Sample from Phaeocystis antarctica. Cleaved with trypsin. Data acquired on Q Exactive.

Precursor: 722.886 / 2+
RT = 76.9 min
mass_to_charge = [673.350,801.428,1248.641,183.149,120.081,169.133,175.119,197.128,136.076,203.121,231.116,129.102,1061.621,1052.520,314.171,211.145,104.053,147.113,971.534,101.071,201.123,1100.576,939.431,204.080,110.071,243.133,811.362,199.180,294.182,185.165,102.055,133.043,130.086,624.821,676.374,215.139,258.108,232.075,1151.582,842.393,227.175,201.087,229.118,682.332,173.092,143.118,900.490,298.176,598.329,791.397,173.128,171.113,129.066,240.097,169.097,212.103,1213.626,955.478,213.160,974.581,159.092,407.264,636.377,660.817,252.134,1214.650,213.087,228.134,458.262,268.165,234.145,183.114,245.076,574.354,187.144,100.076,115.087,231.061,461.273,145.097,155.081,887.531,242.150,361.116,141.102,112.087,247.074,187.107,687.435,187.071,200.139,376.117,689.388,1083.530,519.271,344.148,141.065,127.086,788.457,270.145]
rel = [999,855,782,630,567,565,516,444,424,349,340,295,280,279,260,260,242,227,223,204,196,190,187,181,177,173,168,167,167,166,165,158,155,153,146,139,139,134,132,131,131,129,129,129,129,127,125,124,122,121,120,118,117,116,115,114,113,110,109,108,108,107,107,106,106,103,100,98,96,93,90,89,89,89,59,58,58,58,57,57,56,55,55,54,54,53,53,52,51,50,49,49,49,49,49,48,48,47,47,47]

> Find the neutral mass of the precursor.
In daltons, 1443.757, from (m/z − 1.00728) × 2.

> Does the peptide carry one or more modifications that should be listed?
None.

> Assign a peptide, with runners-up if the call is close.
1. VPPVLQEYMGGVR	0.99

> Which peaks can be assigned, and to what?
y1 at 175.119 | y5 at 519.271 | y6 at 682.332 | y8 at 939.431 | y9 at 1052.520 | y10 at 1151.582 | y11 at 1248.641 | y11^2 at 624.821 | y12^2 at 673.350 | b2 at 197.128 | b3 at 294.182 | a2 at 169.133 | internal PPVL at 407.264 | Imm-Q at 101.071 | Imm-E at 102.055 | Imm-M at 104.053 | Imm-R-NH3 at 112.087 | Imm-Y at 136.076

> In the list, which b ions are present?
b2 and b3.

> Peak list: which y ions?
y1, y5, y6, y8, y9, y10, y11 and y12.

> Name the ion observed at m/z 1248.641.
m/z: 1248.641 | Ion: y11 | Description: the last 11 residues (PVLQEYMGGVR), charge 1+